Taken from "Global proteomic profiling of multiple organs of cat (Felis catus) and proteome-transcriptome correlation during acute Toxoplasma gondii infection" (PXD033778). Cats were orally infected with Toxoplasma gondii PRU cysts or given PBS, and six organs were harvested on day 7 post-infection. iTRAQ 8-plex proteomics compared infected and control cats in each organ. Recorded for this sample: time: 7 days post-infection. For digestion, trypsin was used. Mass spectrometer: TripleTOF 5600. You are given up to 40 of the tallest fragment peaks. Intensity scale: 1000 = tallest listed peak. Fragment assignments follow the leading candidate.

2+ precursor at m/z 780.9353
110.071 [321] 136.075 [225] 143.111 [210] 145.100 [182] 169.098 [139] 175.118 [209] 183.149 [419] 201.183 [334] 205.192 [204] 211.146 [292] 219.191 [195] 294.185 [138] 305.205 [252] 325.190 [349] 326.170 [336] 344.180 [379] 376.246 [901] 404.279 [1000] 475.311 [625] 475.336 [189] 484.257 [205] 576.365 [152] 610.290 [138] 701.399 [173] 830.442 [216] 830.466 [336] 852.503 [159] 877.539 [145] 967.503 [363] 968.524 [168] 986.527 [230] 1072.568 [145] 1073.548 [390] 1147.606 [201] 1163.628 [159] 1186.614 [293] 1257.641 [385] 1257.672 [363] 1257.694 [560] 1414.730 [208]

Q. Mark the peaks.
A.
y1 +R	175.118
y5	610.290
b1 +(itraq8)-A	376.246
b3 +IS	576.365
b5 +YL	852.503
y8-H2O	967.503
imm(Y)	136.075

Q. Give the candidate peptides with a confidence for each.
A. (itraq8)-AISYLVSGYQR
ID confidence: firm, 98%

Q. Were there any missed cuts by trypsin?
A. Zero.

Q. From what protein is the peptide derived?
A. Pregnancy zone protein-like (PZP, A0ABI7YCX2), residues 1011 to 1021.